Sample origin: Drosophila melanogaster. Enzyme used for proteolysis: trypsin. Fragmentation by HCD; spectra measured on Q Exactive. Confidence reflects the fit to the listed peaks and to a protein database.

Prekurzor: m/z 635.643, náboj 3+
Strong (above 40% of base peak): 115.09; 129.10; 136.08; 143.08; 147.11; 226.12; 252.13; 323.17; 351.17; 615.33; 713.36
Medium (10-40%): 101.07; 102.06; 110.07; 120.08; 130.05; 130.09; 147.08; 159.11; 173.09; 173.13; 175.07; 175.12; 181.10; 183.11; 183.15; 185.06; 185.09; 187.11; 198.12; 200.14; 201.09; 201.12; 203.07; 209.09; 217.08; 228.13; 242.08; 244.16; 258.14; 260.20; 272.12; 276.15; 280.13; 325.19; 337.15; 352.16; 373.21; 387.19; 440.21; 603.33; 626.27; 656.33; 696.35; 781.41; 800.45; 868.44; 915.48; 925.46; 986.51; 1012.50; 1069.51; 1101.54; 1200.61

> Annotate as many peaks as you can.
{"immonium Q": 101.07, "immonium E": 102.06, "y1-H2O+": 129.10, "y1-NH3+": 130.09, "y1+": 147.11, "a2+": 181.10, "b2+": 209.09, "a3+": 252.13, "y2-H2O+": 258.14, "internal AAE": 272.12, "y2+": 276.15, "b3+": 280.13, "a4+": 323.17, "internal PQV": 325.19, "b4+": 351.17, "y3-H2O+": 387.19, "internal PQVD": 440.21, "y5+": 615.33, "y12-NH3++": 656.33, "y13++": 713.36, "y7+": 800.45, "y8+": 915.48, "y9+": 986.51, "y10+": 1101.54, "y11+": 1200.61}

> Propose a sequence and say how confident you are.
1. [Gln->pyro-Glu]-QPAAEPQVDADGKPIEEK, 0.99

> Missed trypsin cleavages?
No, none.